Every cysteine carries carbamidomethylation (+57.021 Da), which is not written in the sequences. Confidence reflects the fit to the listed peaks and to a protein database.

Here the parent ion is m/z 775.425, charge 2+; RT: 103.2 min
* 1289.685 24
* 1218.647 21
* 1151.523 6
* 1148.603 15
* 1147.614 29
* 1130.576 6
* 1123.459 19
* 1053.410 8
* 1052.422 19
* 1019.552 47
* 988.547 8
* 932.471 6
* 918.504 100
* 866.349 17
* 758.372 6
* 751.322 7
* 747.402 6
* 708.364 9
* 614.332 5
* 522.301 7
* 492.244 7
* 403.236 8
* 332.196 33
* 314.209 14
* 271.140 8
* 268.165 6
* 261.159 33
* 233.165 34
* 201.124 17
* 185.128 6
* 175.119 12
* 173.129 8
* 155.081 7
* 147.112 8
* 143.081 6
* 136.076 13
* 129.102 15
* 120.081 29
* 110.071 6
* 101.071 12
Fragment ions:
175.12 y(1) +R
522.30 y(4) +ALY
708.36 y(6) +GE
918.50 y(8) +PL
1019.55 y(9) +T
1147.61 y(10) +Q
1218.65 y(11) +A
1289.69 y(12) +A
261.16 b(2) +FL
332.20 b(3) +A
403.24 b(4) +A
1130.58 y(10)-NH3
614.33 b(6)-H2O
233.17 a(2)
143.08 int AA
185.13 int LA
268.17 int PLG
271.14 int AAQ
101.07 Q immonium
120.08 F immonium
136.08 Y immonium
Best hit: FLAAQTPLGEALYR (0.99)
Theoretical neutral mass: 1548.8300 Da
Matched intensity: 70%
Precursor neutral mass: 1548.835 Da
Residues whose order the peaks leave open: F1-L2, P7-L8, G9-E10, A11-Y13

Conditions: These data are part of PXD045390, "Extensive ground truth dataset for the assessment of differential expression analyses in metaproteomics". The digesting enzyme was trypsin. The peptide ions were fragmented by HCD; the mass spectrometer was Orbitrap Exploris 480.